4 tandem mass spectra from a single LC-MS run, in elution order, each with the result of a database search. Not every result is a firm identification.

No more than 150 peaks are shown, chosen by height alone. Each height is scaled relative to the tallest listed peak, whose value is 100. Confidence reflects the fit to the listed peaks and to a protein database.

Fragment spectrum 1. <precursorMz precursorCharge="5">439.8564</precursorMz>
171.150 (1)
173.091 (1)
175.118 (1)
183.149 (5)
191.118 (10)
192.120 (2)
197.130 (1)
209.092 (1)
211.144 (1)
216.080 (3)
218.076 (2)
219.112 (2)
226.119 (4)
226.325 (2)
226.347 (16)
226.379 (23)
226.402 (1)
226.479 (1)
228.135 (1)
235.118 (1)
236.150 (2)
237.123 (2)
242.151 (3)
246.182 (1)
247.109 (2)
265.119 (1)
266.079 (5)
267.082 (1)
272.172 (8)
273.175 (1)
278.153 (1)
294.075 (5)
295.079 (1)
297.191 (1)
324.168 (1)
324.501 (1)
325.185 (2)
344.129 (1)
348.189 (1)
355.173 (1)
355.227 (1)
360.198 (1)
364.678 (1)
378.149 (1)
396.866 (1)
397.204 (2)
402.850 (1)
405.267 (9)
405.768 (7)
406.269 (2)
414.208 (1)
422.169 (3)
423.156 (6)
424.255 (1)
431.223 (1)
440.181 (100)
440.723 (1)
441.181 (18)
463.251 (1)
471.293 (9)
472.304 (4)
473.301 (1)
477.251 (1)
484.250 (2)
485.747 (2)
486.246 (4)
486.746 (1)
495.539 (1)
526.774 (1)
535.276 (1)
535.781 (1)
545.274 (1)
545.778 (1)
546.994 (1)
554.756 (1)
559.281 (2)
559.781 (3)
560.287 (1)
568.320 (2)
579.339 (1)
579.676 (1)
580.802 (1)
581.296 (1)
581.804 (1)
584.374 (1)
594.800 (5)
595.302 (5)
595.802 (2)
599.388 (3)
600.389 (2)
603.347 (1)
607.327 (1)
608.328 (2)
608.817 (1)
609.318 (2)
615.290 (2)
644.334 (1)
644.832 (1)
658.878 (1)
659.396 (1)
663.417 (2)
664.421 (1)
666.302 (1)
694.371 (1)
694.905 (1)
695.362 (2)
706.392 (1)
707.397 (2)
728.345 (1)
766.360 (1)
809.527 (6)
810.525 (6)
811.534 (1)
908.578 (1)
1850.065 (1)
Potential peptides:
  AFNKPHLAN(deam)GHVVPIKPQVK	85%
Mods: deamidation on N9 | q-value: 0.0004 | Protein's organism: Homo sapiens
What each peak is: a2+ (191.118) | a2+ isotope (192.120) | b2+ (219.112) | y4++ (236.150) | y2+ (246.182) | internal PQV (325.185) | b6++ (348.189) | b11+++ (396.866) | y7++ (405.267) | y7++ isotope (405.768) | y7++ 2nd isotope (406.269) | y4+ (471.293) | b11++ (594.800) | b11++ isotope (595.302) | b11++ 2nd isotope (595.802) | y5+ (599.388) | y5+ isotope (600.389) | b12++ (644.334) | b12++ isotope (644.832) | internal PIKPQV (663.417) | internal PIKPQV isotope (664.421) | b6+ (695.362) | y7+ (809.527) | y7+ isotope (810.525) | y7+ 2nd isotope (811.534)

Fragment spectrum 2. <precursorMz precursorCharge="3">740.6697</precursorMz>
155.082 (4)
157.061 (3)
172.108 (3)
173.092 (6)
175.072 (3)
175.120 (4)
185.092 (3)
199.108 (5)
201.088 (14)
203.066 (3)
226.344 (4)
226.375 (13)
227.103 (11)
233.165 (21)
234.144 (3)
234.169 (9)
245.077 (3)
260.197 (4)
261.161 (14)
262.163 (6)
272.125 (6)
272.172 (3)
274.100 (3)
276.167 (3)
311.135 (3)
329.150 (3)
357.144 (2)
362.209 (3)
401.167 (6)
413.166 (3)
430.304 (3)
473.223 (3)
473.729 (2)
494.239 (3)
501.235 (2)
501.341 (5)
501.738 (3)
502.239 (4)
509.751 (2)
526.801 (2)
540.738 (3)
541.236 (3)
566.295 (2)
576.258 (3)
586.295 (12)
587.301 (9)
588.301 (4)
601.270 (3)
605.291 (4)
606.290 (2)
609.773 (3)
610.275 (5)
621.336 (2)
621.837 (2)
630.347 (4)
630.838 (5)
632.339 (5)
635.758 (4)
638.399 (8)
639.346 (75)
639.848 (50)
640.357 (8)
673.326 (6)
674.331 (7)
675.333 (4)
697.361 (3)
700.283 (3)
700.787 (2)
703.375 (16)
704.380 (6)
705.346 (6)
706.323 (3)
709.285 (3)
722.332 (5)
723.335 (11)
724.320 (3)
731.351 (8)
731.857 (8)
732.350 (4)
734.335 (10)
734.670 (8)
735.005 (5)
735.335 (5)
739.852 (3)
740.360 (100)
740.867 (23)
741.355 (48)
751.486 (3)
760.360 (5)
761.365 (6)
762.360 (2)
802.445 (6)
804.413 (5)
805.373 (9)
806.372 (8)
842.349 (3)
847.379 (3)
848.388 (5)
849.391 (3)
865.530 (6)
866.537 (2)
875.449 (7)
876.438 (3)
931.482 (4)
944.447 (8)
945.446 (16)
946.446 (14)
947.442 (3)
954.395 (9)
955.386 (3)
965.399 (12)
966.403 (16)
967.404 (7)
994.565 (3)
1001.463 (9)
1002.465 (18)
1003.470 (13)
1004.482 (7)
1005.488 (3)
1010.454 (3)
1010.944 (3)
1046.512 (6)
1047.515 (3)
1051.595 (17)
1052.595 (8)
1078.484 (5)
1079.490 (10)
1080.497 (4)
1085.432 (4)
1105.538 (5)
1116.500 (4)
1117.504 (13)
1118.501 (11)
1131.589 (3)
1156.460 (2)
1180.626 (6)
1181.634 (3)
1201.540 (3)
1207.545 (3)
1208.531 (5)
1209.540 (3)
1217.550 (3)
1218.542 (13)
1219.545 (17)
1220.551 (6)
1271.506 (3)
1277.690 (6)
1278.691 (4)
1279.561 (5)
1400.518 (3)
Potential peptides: unknown

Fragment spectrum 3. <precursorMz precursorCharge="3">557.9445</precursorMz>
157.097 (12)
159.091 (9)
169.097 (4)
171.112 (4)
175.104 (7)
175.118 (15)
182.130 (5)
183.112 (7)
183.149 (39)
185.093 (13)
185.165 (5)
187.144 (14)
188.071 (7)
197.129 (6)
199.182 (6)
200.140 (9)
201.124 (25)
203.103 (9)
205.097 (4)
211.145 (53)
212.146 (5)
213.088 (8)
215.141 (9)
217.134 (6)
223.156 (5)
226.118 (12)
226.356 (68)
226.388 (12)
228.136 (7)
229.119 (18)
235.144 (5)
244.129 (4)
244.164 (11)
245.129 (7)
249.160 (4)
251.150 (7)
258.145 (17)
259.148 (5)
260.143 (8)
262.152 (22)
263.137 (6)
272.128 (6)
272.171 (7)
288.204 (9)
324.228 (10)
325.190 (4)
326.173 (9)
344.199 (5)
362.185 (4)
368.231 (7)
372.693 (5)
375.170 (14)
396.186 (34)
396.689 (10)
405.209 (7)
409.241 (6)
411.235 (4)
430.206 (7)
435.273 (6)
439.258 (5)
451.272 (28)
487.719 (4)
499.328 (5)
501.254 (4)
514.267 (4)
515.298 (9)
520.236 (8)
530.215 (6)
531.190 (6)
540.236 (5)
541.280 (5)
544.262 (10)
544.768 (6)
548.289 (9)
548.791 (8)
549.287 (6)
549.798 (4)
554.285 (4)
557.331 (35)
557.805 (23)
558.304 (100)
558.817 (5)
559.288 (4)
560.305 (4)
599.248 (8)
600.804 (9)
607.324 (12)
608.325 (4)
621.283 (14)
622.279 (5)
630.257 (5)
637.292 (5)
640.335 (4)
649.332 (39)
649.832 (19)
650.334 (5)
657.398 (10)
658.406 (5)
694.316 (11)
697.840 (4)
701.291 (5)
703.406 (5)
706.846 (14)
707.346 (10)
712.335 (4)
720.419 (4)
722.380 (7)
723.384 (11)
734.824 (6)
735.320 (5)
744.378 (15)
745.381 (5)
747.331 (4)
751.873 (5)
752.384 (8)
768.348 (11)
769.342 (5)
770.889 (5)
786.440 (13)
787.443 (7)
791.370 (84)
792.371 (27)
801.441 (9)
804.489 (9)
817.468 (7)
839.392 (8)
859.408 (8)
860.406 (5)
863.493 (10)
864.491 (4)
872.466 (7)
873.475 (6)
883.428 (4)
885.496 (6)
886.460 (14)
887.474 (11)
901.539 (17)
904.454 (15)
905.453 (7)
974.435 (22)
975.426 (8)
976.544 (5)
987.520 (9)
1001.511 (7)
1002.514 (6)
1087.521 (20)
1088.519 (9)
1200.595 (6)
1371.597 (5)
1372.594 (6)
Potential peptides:
  MKDPLLDDHGDFIR	99%
Mods: none | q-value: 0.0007 | Protein's organism: Homo sapiens | Peptide ends: one end was not made by the enzyme
What each peak is: y1+ (175.118) | b2+ (260.143) | y2+ (288.204) | y6++ (372.693) | b3+ (375.170) | y7++ (430.206) | y3+ (435.273) | y8++ (487.719) | y13+++ (514.267) | y9++ (544.262) | y9++ isotope (544.768) | y10++ (600.804) | y5+ (607.324) | y5+ isotope (608.325) | y11++ (649.332) | y11++ isotope (649.832) | y11++ 2nd isotope (650.334) | y12-H2O++ (697.840) | y12++ (706.846) | y12++ isotope (707.346) | y6+ (744.378) | y6+ isotope (745.381) | y13++ (770.889) | y7+ (859.408) | y7+ isotope (860.406) | y8+ (974.435) | y9+ (1087.521) | y9+ isotope (1088.519) | y10+ (1200.595)

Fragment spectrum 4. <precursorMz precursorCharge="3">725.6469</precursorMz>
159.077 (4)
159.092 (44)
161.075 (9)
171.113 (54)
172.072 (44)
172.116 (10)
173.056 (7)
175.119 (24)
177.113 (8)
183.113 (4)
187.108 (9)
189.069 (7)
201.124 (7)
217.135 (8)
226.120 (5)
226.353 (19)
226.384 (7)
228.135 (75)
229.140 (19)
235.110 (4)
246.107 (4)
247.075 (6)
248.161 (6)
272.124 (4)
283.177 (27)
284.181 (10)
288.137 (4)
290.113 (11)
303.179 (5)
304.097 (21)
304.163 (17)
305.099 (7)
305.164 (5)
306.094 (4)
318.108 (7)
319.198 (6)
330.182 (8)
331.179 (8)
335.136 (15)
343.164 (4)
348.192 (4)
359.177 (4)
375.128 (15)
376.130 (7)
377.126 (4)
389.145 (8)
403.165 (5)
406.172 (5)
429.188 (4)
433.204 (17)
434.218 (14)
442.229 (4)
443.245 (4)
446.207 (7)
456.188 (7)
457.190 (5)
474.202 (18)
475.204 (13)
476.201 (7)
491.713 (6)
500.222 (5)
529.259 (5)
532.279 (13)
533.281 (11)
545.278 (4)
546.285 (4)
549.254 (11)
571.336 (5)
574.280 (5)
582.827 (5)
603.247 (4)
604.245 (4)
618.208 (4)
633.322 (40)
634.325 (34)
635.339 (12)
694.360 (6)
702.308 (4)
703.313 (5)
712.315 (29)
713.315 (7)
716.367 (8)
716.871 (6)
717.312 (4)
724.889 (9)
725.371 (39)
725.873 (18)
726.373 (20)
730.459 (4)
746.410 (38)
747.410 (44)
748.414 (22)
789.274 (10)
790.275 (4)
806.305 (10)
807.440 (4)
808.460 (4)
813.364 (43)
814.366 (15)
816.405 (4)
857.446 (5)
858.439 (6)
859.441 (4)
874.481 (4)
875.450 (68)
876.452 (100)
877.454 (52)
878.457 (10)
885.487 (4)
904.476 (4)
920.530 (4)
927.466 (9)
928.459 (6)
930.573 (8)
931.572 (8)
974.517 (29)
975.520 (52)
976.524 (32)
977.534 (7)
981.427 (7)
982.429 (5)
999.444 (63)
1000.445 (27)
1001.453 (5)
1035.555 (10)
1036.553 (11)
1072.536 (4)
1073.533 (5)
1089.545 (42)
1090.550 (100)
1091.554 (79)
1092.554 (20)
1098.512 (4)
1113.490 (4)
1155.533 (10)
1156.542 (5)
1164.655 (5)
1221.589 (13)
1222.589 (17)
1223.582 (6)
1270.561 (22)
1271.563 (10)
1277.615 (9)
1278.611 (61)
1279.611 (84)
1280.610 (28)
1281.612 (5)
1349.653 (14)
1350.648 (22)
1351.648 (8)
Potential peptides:
  (carb)-QYANDNGVDGVWTYDDATK	90%
Mods: carbamylation on the N-terminus | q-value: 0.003 | Protein's organism: Streptococcus sp.
What each peak is: imm. W (159.092) | b1+ (172.072) | y2+ (248.161) | internal GVD (272.124) | b2-NH3+ (318.108) | y3+ (319.198) | b2+ (335.136) | b3-NH3+ (389.145) | b3+ (406.172) | y8-NH3++ (491.713) | y8++ (500.222) | y5+ (549.254) | y6+ (712.315) | y6+ isotope (713.315) | b7-NH3+ (789.274) | b7-NH3+ isotope (790.275) | b7+ (806.305) | y7+ (813.364) | y7+ isotope (814.366) | y8-H2O+ (981.427) | y8-H2O+ isotope (982.429) | y8+ (999.444) | y8+ isotope (1000.445) | y8+ 2nd isotope (1001.453) | y9+ (1098.512) | y10+ (1155.533) | y10+ isotope (1156.542) | y11+ (1270.561) | y11+ isotope (1271.563)

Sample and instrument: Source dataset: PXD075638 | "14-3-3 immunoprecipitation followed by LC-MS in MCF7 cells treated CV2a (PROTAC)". Source species: Homo sapiens. The study tests whether a molecular glue-based PROTAC (CV2a), linking a 14-3-3/ERα stabilizer to a VHL ligand, stabilizes the 14-3-3/ERα complex in cells. MCF7 cells were treated with vehicle (DMSO) or 10 µM CV2a for 6 or 24 h, and endogenous 14-3-3 was immunoprecipitated and its interactors were profiled by label-free LC-MS/MS. For digestion, trypsin was used. The instrument was Orbitrap Exploris 480, and the fragmentation method was HCD.